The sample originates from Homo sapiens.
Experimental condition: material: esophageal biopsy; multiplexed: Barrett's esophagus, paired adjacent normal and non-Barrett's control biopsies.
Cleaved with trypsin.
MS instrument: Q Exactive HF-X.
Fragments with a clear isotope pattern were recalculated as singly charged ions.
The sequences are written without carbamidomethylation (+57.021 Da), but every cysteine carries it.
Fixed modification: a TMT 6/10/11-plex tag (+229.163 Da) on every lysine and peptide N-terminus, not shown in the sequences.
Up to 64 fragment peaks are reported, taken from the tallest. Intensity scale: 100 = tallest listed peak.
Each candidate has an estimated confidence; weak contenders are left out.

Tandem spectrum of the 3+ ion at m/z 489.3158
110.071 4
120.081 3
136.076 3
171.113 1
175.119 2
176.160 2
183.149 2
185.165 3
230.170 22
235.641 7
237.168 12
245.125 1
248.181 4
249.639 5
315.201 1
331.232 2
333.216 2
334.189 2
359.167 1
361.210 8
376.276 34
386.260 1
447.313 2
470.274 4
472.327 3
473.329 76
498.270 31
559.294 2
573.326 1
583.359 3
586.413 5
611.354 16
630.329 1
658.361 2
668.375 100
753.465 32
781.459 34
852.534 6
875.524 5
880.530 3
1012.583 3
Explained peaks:
110.071  imm H
171.113  LG internal
230.170  cleaved tag
237.168  y2(2+)
249.639  b2(2+)
333.216  a1
361.210  b1
376.276  y1
470.274  a2
473.329  y2
498.270  b2
583.359  a3
586.413  y3
611.354  b3
668.375  b4
753.465  a5
781.459  b5
852.534  a6
880.530  b6
Top hit: MHLGLVIPK
Match confidence: 99%
Precursor error: -0.0 ppm | Bonds covered: 8 of 8 | Protein: Aspartyl/asparaginyl beta-hydroxylase (ASPH, Q12797) | Species: Homo sapiens | Neutral mass: 1464.926 Da